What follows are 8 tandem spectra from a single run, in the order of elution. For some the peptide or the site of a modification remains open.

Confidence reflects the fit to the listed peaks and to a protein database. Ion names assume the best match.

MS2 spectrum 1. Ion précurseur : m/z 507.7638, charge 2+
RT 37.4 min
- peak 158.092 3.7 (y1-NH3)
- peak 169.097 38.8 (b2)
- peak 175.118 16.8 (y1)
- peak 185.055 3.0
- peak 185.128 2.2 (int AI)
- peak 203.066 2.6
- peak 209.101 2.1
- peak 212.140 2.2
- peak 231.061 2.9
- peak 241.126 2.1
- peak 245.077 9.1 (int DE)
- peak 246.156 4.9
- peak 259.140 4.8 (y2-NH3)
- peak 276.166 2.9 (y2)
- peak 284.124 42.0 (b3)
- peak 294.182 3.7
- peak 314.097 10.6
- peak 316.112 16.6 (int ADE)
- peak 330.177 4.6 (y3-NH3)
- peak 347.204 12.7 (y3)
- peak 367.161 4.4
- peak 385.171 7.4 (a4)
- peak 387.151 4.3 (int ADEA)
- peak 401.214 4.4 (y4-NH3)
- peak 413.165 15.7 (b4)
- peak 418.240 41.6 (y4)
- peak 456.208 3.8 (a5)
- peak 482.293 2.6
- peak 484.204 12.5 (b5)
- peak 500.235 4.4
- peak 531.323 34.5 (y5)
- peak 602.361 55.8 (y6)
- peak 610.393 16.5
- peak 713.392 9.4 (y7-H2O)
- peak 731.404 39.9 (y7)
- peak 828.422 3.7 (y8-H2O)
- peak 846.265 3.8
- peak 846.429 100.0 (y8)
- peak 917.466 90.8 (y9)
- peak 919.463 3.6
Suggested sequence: PADEAIAATR (0.90)
Order not fixed by the main ion series: none

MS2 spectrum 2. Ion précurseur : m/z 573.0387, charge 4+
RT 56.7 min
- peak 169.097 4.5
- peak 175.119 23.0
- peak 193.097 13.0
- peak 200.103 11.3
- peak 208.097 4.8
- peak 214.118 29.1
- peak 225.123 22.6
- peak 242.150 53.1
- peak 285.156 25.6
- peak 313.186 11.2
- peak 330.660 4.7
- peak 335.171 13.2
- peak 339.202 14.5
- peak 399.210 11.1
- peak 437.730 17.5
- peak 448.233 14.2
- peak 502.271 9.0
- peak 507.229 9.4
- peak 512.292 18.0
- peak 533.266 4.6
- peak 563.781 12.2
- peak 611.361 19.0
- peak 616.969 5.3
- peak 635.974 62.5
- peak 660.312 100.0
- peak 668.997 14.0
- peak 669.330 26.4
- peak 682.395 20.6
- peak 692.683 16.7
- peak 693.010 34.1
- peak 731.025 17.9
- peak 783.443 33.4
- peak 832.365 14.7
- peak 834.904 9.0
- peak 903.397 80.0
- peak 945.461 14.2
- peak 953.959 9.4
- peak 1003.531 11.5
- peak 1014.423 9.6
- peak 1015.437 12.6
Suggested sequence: unknown

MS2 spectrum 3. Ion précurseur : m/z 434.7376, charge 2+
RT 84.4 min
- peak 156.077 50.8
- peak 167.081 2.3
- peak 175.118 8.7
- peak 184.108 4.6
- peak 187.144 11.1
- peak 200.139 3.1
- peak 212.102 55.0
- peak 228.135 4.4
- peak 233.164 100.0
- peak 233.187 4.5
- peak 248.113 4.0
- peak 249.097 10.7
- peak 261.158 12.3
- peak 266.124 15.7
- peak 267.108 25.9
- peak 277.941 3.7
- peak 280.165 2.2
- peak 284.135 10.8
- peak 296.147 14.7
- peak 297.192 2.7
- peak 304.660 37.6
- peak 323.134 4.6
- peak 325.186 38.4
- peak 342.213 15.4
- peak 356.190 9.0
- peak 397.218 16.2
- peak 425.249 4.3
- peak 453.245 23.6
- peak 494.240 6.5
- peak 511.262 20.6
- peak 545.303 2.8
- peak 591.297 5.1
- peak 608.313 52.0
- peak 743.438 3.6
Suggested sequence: no peptide assigned

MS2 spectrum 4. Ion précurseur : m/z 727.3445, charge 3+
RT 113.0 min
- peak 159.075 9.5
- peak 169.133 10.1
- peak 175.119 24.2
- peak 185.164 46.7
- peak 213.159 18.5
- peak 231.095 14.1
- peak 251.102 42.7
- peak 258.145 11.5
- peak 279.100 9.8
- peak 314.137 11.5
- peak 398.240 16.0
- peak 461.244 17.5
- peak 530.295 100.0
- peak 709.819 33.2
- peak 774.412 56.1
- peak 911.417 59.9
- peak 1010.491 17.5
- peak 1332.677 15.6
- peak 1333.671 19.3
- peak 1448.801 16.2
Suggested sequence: no reliable match

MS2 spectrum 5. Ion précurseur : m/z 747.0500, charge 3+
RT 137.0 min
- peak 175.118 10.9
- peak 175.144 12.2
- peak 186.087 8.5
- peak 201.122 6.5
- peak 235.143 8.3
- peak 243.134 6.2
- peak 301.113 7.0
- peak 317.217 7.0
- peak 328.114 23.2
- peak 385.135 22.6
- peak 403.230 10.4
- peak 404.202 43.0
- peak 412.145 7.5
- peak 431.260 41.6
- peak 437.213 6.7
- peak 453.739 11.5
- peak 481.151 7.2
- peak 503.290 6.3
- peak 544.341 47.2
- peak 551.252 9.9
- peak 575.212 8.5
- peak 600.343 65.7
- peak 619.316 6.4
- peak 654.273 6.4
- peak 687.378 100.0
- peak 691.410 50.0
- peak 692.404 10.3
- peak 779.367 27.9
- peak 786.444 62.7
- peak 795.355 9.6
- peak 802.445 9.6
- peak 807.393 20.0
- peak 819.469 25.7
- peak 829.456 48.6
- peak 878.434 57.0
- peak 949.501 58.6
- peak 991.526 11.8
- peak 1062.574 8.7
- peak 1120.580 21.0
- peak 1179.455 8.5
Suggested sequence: no confident match
Some peaks fit a peptide that may have been co-isolated: SADSSYLAGPDDIYVSPSQIR [z=3] - y1 175.118, y4 503.290, y5 600.343, y6 687.378, y7 786.444, b8 795.355

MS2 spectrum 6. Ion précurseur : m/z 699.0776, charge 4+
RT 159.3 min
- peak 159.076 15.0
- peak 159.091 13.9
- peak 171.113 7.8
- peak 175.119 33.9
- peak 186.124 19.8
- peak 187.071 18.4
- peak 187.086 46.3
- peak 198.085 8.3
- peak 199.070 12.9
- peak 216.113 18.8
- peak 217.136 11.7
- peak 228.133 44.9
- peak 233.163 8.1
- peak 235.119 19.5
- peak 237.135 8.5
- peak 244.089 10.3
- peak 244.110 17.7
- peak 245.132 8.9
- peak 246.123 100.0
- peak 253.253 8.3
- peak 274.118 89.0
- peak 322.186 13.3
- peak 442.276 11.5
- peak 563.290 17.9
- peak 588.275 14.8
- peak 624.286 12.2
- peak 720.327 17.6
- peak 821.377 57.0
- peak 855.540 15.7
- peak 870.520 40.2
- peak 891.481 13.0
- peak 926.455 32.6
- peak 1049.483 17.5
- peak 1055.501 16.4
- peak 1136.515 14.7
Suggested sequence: unassigned

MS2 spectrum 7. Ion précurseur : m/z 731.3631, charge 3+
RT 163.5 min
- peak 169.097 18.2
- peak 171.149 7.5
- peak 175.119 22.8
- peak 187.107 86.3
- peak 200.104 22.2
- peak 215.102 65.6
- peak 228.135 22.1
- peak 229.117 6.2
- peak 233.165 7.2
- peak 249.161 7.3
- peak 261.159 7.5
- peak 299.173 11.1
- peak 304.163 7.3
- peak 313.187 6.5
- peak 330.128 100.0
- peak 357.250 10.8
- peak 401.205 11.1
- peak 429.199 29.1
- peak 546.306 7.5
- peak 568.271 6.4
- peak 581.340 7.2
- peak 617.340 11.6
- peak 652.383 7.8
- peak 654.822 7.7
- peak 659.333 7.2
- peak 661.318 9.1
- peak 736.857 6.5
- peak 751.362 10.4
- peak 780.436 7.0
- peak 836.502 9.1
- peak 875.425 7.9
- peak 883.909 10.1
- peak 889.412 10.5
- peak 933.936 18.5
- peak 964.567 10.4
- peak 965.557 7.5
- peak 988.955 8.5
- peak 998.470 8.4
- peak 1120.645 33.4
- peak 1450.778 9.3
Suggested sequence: no confident match
Some peaks fit a peptide that may have been co-isolated: DVDVIAQTDLGVQALASHPLK [z=3] - b2 215.102, b3 330.128, y3 357.250, b4 429.199, y5 581.340, y8 836.502, y11 1120.645

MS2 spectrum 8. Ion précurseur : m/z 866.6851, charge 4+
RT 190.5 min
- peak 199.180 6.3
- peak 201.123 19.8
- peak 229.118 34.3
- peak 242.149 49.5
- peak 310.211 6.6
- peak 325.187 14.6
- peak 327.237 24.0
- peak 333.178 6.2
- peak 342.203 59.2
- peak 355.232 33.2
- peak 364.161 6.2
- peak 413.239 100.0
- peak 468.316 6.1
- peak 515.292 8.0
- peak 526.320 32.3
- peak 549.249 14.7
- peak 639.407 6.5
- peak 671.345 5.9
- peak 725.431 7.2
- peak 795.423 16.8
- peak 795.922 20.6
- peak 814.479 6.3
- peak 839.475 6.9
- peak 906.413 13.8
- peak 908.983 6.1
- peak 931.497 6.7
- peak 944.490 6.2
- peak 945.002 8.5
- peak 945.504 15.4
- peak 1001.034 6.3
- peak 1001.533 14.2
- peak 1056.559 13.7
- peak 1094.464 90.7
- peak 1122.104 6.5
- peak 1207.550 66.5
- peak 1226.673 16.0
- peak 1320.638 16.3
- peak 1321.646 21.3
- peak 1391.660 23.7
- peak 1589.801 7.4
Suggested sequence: unknown
Some peaks fit a peptide that may have been co-isolated: DIIAILGMDELSEADK [z=2] - b2 229.118, y3 333.178, b3 342.203, b4 413.239, b5 526.320, y5 549.249, b6 639.407, y10 1094.464, y11 1207.550, y12 1320.638

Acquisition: The material is from Pseudomonas aeruginosa PAO1. Sample details: material: cells; medium: M9 minimal medium; time: 16 h (mid-log phase). Digestion: trypsin. Which instrument? Q Exactive.